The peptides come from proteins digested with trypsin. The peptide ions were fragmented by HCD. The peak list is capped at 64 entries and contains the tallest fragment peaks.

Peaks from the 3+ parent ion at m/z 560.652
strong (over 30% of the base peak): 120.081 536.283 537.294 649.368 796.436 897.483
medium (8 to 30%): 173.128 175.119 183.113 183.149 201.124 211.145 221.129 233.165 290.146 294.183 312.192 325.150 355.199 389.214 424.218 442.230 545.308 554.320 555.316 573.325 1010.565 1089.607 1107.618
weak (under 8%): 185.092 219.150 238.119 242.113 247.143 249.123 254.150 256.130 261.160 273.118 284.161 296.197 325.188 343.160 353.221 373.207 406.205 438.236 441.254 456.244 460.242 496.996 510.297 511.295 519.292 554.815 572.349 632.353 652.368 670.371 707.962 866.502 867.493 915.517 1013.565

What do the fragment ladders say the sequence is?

Precursor: m/z 560.652; charge: 3+; neutral mass: 1678.934 Da.

y series, C-terminal residue first, counted from water plus a proton (19.018):
y1 175.119: +156.101 = R
y2 290.146: +115.027 = D
y3 389.214: +99.068 = V
y4 536.283: +147.069 = F
y5 649.368: +113.085 = L/I
y6 796.436: +147.068 = F
y7 897.483: +101.047 = T
y8 1010.565: +113.082 = L/I
y9 1107.618: +97.053 = P
Between the last y ion and the whole peptide (MH+): 572.32 = a stretch that the mass alone does not identify

b-ion series, N-terminus onward, starting at 1.007 (a proton):
b2 201.124: +200.117 = possibly L/I + S, or T + V (order not shown)
b4 373.207: +172.083 = possibly A + T (order not shown)
b6 573.325: +200.118 = possibly L/I + S, or T + V (order not shown)
b7 670.371: +97.046 = P

From these steps alone: [200.117][172.083][200.118]PLTFLFVDR. L stands for leucine or isoleucine, which have the same mass.

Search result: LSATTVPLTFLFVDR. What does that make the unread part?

200.117 = LS (calculated 200.116)
172.083 = AT (calculated 172.085)
200.118 = TV (calculated 200.116)
The peptide's calculated mass is 1678.929 Da.

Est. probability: 0.99
Identified fragments:
- Imm-F, 120.08
- a2, 173.13
- y1, 175.12
- b2-H2O, 183.11
- internal PL-CO, 183.15
- b2, 201.12
- internal PL, 211.15
- internal FV-CO, 219.15
- internal TF-CO, 221.13
- internal FL-CO, 233.17
- internal FV, 247.14
- internal TF, 249.12
- b3-H2O, 254.15
- internal FL, 261.16
- y2-NH3, 273.12
- y2, 290.15
- internal PLT-H2O, 294.18
- internal PLT, 312.19
- y5 2+, 325.19
- b4-H2O, 355.20
- b4, 373.21
- y3, 389.21
- b5-H2O, 456.24
- y4, 536.28
- y9-H2O 2+, 545.31
- b6-H2O, 555.32
- internal PLTFL, 572.35
- b6, 573.33
- y5, 649.37
- b7-H2O, 652.37
- b7, 670.37
- y6, 796.44
- b9-H2O, 866.50
- y7, 897.48
- y8, 1010.57
- b10-H2O, 1013.57
- y9-H2O, 1089.61
- y9, 1107.62